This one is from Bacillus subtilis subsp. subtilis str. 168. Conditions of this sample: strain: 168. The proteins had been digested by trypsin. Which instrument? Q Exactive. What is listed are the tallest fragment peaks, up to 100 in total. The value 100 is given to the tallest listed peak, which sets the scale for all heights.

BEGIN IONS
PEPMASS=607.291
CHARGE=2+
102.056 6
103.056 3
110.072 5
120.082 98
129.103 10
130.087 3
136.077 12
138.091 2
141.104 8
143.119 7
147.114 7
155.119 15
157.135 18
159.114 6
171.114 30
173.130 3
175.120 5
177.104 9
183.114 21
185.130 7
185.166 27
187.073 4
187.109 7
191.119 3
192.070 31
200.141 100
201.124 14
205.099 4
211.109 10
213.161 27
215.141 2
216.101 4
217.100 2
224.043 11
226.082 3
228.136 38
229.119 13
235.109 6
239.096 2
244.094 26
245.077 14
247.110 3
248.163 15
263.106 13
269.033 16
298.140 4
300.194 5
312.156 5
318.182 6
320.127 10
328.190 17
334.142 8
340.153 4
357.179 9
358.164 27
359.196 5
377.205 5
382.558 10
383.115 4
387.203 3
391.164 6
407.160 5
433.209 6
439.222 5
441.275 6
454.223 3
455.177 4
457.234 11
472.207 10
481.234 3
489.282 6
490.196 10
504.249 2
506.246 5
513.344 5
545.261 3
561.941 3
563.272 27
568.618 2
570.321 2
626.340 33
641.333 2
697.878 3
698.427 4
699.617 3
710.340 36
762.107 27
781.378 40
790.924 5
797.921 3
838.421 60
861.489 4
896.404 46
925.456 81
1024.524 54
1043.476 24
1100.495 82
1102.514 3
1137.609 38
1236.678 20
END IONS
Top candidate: IGFDAFGEETK (0.99)
Modified residues: none
Intensity explained: 33%
Backbone bonds with an ion: 10 of 10
Matched peaks: {"immonium E": 102.06, "immonium F": 120.08, "y_1-H2O": 129.10, "y_1-NH3": 130.09, "a_2": 143.12, "y_1": 147.11, "b_2": 171.11, "y_2": 248.16, "b_3": 318.18, "int GFD": 320.13, "int FDA": 334.14, "y_3-H2O": 359.20, "y_3": 377.21, "int GFDA": 391.16, "b_4": 433.21, "b_5": 504.25, "y_4": 506.25, "y_5-H2O": 545.26, "y_5": 563.27, "y_6": 710.34, "y_7": 781.38, "y_8": 896.40, "y_9": 1043.48, "y_10": 1100.50}